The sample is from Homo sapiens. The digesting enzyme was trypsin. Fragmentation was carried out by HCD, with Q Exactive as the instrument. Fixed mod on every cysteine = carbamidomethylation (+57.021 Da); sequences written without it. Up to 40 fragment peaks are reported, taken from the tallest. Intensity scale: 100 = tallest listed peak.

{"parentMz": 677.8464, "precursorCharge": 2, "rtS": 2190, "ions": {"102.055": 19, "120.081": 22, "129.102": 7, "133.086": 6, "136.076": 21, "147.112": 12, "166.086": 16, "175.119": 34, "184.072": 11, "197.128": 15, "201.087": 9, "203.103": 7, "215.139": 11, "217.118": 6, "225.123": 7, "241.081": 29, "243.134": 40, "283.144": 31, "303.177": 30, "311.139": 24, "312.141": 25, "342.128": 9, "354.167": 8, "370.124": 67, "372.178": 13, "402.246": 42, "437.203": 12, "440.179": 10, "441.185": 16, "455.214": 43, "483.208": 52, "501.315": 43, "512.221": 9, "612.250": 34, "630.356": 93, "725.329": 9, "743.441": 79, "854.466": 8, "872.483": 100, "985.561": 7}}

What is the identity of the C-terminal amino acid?
Residue: arginine (R).

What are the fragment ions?
175.119 y1 +R
303.177 y2 +Q
402.246 y3 +V
501.315 y4 +V
630.356 y5 +E
743.441 y6 +I
872.483 y7 +E
985.561 y8 +I
241.081 b2 +[-17.0265]-QE
370.124 b3 +E
483.208 b4 +I
612.250 b5 +E
725.329 b6 +I
854.466 y7-H2O
342.128 a3
455.214 a4
215.139 internal EI-CO
225.123 internal EI-H2O
243.134 internal EI
354.167 internal EEI-H2O
372.178 internal EEI
102.055 E immonium

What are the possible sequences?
{"[-17.0265]-QEEIEIEVVQR": 0.99}